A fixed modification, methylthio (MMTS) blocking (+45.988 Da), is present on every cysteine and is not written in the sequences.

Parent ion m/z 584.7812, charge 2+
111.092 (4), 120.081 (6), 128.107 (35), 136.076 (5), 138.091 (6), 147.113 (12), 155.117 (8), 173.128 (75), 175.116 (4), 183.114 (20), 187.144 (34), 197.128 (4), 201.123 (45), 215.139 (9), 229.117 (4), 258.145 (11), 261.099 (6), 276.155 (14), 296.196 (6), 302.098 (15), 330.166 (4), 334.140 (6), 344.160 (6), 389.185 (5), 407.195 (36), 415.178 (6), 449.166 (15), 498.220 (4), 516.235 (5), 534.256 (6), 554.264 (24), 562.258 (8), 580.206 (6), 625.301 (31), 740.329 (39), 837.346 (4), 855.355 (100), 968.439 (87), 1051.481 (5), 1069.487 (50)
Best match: VTLDDAFMEK
Estimated probability: 99%
Lower-ranked matches: none
Mass error: -0.3 ppm
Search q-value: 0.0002
Protein match: Pyruvate kinase (pkm, A0AAD8CWA7)
Residues: 145-154
Observed mass: 1167.548 Da
Order not fixed by the main ion series: none
Ions assigned: 147.113 y1; 276.155 y2; 407.195 y3; 554.264 y4; 625.301 y5; 740.329 y6; 855.355 y7; 968.439 y8; 1069.487 y9; 201.123 b2; 258.145 y2-H2O; 389.185 y3-H2O; 837.346 y7-H2O; 1051.481 y9-H2O; 183.114 b2-H2O; 296.196 b3-H2O; 173.128 a2; 187.144 int(TL-CO); 197.128 int(TL-H2O); 215.139 int(TL); 229.117 int(LD); 302.098 int(DDA); 330.166 int(TLD); 334.140 int(DAF); 449.166 int(DDAF); 120.081 imm. F

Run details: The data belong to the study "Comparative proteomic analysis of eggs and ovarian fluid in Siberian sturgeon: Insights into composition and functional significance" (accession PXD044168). Biological source: Acipenser baerii. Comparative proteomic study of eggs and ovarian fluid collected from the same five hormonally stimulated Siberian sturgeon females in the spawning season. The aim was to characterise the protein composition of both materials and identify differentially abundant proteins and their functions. Egg proteins extracted in urea/CHAPS lysis buffer; FASP digestion with TCEP/MMTS and trypsin; Evosep One 88 min gradient on C18 AQ column; Orbitrap Exploris 480 data-dependent acquisition, top 40, HCD NCE 30%. Proteins were subjected to digestion with trypsin. Analysis was carried out on Orbitrap Exploris 480.